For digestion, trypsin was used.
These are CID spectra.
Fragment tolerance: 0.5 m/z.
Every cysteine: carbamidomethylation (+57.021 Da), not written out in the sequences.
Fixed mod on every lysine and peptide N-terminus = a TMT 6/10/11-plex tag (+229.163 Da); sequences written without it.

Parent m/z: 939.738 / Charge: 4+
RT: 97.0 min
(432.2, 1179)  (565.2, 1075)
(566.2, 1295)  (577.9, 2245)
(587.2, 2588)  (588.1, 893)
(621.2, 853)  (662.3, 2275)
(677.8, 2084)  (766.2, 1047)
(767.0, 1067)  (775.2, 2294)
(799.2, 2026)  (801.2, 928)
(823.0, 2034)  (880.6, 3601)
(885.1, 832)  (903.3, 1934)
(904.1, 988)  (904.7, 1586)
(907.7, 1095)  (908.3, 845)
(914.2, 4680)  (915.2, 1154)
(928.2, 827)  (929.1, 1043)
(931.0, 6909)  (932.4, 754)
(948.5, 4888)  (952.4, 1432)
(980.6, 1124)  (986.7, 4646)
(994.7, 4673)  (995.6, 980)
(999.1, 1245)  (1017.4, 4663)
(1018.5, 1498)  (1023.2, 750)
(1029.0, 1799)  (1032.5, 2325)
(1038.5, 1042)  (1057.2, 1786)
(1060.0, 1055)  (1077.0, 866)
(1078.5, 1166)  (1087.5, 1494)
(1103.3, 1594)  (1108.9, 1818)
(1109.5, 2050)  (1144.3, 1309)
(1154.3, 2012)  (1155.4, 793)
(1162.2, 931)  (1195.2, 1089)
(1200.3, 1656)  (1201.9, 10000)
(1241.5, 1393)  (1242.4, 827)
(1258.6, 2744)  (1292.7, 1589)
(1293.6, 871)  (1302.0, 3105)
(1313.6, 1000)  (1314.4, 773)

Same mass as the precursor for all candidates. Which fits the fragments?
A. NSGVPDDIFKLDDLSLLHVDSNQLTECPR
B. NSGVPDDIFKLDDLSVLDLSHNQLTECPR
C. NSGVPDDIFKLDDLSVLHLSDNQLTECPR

(B)
b and y ion matches: 22 for A, 32 for B and 24 for C.

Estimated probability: 99%
Labelled peaks: [(432.2, "y3"), (662.3, "y5"), (775.2, "y6"), (903.3, "y7"), (1017.4, "y8"), (1154.3, "y9"), (1241.5, "y10"), (621.2, "y10++"), (677.8, "y11++"), (885.1, "y15++"), (999.1, "y17++"), (986.7, "y23+++"), (587.2, "b4"), (799.2, "b6"), (914.2, "b7"), (823.0, "b11++"), (880.6, "b12++"), (1087.5, "b16++"), (1201.9, "b18++"), (1258.6, "b19++"), (1302.0, "b20++"), (932.4, "y16-H2O++"), (1029.0, "b15-H2O++"), (1078.5, "b16-H2O++"), (1292.7, "b20-H2O++"), (994.7, "b14++ or b23+++"), (588.1, "b4 isotope"), (915.2, "b7 isotope"), (1018.5, "y8 isotope"), (1155.4, "y9 isotope"), (1242.4, "y10 isotope")]